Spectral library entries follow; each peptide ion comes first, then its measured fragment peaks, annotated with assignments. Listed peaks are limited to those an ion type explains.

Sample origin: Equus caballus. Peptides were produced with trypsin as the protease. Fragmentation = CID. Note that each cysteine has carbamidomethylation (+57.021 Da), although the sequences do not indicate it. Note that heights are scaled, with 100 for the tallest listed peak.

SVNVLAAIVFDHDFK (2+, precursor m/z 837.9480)
1. 84.082 | 14 "imm. K-NH3"
2. 86.095 | 21 "imm. L/I"
3. 147.112 | 48 "y1"
4. 187.104 | 19 "b2"
5. 372.220 | 26 "a4"
6. 398.239 | 17 "int NVLA"
7. 400.219 | 100 "b4"
8. 546.264 | 16 "y4"
9. 566.327 | 54 "b6-H2O"
10. 655.372 | 31 "b7"
11. 808.365 | 59 "y6"
12. 867.513 | 15 "b9"
13. 907.437 | 28 "y7"
14. 1014.593 | 16 "b10"
15. 1020.508 | 51 "y8"
16. 1091.537 | 51 "y9"
17. 1162.589 | 43 "y10"
Certainty: secure